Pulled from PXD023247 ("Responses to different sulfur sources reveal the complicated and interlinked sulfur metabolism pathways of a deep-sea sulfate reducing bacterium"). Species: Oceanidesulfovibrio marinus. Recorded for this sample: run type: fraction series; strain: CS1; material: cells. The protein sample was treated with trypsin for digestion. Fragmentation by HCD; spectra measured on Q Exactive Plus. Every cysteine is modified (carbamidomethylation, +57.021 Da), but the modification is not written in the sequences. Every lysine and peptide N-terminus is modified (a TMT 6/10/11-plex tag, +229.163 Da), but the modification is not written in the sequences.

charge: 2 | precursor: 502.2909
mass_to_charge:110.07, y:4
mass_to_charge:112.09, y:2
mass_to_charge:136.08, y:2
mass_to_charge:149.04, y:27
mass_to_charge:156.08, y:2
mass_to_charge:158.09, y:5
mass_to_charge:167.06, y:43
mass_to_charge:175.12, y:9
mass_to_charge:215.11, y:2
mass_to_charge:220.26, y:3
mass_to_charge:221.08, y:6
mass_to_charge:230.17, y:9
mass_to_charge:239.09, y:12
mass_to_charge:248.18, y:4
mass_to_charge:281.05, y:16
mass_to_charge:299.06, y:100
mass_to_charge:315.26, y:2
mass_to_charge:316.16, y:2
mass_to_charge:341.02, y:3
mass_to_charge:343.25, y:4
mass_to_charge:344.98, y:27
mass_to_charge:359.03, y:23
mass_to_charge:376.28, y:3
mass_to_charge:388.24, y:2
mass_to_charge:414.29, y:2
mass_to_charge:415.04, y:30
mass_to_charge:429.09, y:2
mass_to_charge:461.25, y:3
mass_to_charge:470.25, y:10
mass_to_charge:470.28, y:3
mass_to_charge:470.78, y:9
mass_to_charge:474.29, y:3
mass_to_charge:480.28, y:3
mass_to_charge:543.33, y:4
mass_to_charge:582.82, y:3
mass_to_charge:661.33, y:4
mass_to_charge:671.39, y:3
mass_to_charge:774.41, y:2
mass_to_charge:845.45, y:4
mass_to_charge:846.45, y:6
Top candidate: LAEQTGR (probable, 90%)
Theoretical neutral mass: 1002.5661 Da | Share of listed intensity explained: 13% | Backbone bonds with an ion: 5 of 6 | Protein's organism: Oceanidesulfovibrio marinus | Stretches of unproven order: T5-G6
Labelled peaks: y1 at 175.12, y4 at 461.25, y6 at 661.33, b1 at 343.25, b2 at 414.29, b3 at 543.33, b4 at 671.39, y1-NH3 at 158.09, y2-NH3 at 215.11, y3-NH3 at 316.16, a1 at 315.26, imm R-NH3 at 112.09, whole tag at 230.17